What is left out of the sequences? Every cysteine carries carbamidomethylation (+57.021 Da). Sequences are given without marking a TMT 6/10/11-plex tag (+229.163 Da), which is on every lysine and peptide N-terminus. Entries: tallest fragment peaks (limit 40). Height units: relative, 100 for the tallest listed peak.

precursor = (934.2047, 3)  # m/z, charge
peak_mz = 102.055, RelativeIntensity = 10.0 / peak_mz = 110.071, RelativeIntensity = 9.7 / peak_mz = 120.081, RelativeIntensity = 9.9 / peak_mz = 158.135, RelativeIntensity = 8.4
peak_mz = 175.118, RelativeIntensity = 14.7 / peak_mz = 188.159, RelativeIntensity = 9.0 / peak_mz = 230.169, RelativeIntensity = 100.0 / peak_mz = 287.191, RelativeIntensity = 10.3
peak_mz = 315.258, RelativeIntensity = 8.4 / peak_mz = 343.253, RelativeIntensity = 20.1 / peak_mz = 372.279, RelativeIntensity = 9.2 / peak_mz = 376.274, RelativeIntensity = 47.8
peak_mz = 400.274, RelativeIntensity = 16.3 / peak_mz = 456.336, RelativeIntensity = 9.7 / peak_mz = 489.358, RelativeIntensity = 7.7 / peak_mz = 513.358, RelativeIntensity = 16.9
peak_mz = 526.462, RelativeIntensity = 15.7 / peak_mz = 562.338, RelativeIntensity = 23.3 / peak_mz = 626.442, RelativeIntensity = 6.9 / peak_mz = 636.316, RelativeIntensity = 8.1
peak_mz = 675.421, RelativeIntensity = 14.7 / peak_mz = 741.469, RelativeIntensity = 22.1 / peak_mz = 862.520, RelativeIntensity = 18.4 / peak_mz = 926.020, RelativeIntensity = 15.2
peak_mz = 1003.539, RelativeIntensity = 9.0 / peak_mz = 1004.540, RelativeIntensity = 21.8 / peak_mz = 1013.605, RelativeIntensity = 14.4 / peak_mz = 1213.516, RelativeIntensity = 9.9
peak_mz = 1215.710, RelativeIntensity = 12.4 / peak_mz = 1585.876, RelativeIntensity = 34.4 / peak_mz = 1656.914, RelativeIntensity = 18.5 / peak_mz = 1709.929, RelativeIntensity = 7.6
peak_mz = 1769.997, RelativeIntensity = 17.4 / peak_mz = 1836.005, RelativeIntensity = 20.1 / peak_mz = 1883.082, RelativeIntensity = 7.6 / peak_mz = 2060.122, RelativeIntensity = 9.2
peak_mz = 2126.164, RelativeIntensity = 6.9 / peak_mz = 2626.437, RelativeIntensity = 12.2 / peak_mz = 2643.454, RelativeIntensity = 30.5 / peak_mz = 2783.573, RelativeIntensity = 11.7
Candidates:
#1 GILLDENEKDAIINELGEK | 99%
Modified residues: only the fixed ones
Calculated mass: 2799.5838 Da
Matched intensity: 57%
Cleavages seen: 12 of 18
Protein match: Class II aldolase/adducin N-terminal domain-containing protein (NEMVEDRAFT_v1g99928, A7S0I1)
Taxon: Nematostella vectensis
Residues the ladder does not order: E6-D10, N14-E15, G17-E18
Fragment assignments: y1 (376.274) | y3 (562.338) | y4 (675.421) | y9 (1215.710) | y14 (2060.122) | b1 (287.191) | b2 (400.274) | b3 (513.358) | b4 (626.442) | b5 (741.469) | b10 (1585.876) | b11 (1656.914) | b12 (1769.997) | b13 (1883.082) | b15 (2126.164) | a2 (372.279) | E immonium (102.055) | whole tag (230.169)

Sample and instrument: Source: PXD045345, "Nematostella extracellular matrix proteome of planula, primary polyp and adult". The sample was sourced from Nematostella vectensis. Conditions of this sample: material: decellularized mesoglea (extracellular matrix). The enzyme used for digestion was trypsin. Instrument: Q Exactive.